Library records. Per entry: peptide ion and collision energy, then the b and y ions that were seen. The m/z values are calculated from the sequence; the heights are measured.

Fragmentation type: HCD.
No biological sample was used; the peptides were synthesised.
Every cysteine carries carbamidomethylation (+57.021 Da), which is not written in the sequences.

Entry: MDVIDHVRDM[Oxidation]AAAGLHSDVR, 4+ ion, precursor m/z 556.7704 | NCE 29
175.119 4 y1
247.075 53 b2
274.187 100 y2
307.156 22 y5^2
346.143 23 b3
463.246 3 y9^2
472.233 5 y13^3
476.246 20 y4
505.256 9 y14^3
550.943 25 y15^3
583.612 4 b16^3
589.285 48 y16^3
613.305 21 y5
626.979 63 y17^3
650.965 18 b18^3
660.002 42 y18^3
698.345 71 y19^3
749.842 15 b14^2
757.381 4 y14^2
783.411 10 y7
806.385 5 b15^2
825.910 10 y15^2
854.448 4 y8
883.424 14 y16^2

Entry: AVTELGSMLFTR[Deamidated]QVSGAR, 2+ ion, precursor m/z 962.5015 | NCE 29
171.113 26 b2
175.119 17 y1
246.156 4 y2
272.160 23 b3
303.178 27 y3
390.210 59 y4
401.203 50 b4
489.278 29 y5
514.287 15 b5
571.309 6 b6
617.337 57 y6
658.341 16 b7
774.422 27 y7
789.381 12 b8
875.469 70 y8
902.465 13 b9
1022.538 100 y9
1135.622 76 y10
1266.662 42 y11
1353.694 33 y12
1410.716 98 y13
1523.800 15 y14

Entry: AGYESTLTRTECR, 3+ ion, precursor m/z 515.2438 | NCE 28
129.066 6 b2
292.129 5 b3
335.150 7 y2
411.698 4 y6^2
421.172 2 b4
468.240 5 y7^2
518.764 13 y8^2
562.280 96 y9^2
565.240 1 y4
626.801 100 y10^2
708.333 46 y11^2
736.844 66 y12^2

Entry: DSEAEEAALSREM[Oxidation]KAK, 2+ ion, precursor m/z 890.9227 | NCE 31
203.066 18 b2
218.150 72 y2
332.109 84 b3
346.245 14 y3
403.146 61 b4
493.280 22 y4
532.189 53 b5
625.332 23 y11^2
661.231 24 b6
725.372 45 y13^2
732.268 22 b7
803.305 57 b8
817.870 100 b15^2
833.409 83 y15^2
865.456 26 y7
978.540 25 y8
1049.577 64 y9
1120.614 59 y10
1249.657 60 y11
1288.565 20 b12

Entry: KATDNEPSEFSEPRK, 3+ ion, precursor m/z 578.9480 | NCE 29
147.113 1 y1
200.139 8 b2
200.637 4 y3^2
301.187 4 b3
308.674 10 y5^2
330.153 5 b6^2
378.680 6 b7^2
382.208 43 y6^2
400.267 64 y3
416.214 11 b4
422.196 5 b8^2
446.730 10 y7^2
486.717 5 b9^2
490.246 2 y8^2
529.309 20 y4
530.257 12 b5
538.772 74 y9^2
603.293 3 y10^2
603.767 5 b11^2
616.341 100 y5
659.299 81 b6
660.315 28 y11^2
717.828 10 y12^2
756.352 4 b7
763.410 77 y6
768.352 43 y13^2
794.866 10 b14^2
803.871 46 y14^2
843.384 23 b8
892.452 27 y7
972.427 56 b9
979.484 25 y8
1076.537 32 y9
1119.495 5 b10
1206.527 2 b11

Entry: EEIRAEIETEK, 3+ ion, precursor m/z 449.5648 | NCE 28
147.113 35 y1
276.155 18 y2
310.169 5 y5^2
377.203 48 y3
488.259 100 y8^2
506.246 65 y4
544.801 68 y9^2
599.315 3 b5
609.322 21 y10^2
619.330 63 y5
748.372 4 y6
819.409 12 y7
841.441 3 b7

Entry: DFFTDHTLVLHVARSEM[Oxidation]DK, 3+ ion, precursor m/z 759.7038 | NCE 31
147.113 26 y1
263.103 100 b2
409.175 7 y3
410.171 24 b3
511.219 7 b4
544.761 27 y9^2
601.303 9 y10^2
650.838 19 y11^2
663.828 20 b11^2
707.380 12 y12^2
713.362 7 b12^2
757.903 44 y13^2
763.305 10 b6
826.433 51 y14^2
826.931 50 b14^2
883.946 43 y15^2
934.470 82 y16^2
934.968 92 b16^2
951.456 29 y8
1008.004 40 y17^2
1008.486 54 b17^2
1076.505 25 b9
1088.515 26 y9
1189.589 23 b10